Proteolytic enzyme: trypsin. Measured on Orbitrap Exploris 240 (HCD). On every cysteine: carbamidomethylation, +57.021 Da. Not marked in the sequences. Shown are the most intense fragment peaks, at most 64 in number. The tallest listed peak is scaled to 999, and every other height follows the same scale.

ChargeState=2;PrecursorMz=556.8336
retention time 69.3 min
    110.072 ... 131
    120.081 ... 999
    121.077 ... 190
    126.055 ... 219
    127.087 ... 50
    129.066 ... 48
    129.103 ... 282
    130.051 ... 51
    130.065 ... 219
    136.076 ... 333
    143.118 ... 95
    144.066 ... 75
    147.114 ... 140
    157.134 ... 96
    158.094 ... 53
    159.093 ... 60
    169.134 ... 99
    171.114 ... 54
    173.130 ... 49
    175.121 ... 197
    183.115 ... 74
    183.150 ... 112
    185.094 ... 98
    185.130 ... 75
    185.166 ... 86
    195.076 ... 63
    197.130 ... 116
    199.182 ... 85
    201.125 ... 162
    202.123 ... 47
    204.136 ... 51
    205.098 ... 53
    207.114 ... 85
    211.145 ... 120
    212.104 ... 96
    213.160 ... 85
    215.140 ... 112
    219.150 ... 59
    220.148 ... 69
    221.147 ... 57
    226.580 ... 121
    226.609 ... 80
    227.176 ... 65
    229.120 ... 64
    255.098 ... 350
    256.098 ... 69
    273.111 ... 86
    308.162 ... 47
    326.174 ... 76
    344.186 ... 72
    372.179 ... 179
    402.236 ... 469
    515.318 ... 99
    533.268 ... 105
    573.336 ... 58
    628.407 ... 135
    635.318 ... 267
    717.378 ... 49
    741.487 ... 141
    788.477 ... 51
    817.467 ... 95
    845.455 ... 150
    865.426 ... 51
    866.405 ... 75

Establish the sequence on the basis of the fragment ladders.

The precursor, m/z 556.8336 with charge state 2+, has neutral mass 1111.653 Da.

y ions in order from the C-terminus, measured from water plus a proton (19.018):
y1 147.114: +128.096 = K
y? 402.236: +255.122 = an open gap
y? 515.318: +113.082 = L/I
y? 628.407: +113.089 = L/I
y? 741.487: +113.080 = L/I
Last y ion to MH+: 371.17 = an open gap

The b ladder begins at 1.007 (a proton) and is read from the N-terminus:
b1 144.066: +143.059 = T with the terminal +42.01
b2 273.111: +129.045 = E
b3 372.179: +99.068 = V

Result: [Acetyl]-TEVLLL[255.122 Da]K, incomplete where a mass is shown. Read L as L or I.

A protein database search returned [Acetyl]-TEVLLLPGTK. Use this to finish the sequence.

255.122: PGT, 255.122 by calculation
Its calculated mass is 1111.649 Da, and the precursor gives 1111.653.

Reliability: firm
Fragment matches: {"y1-H2O": 129.103, "b1": 144.066, "y1": 147.114, "b2-H2O": 255.098, "b2": 273.111, "a3": 344.186, "b3": 372.179, "y4": 402.236, "y5": 515.318, "y6": 628.407, "y7": 741.487}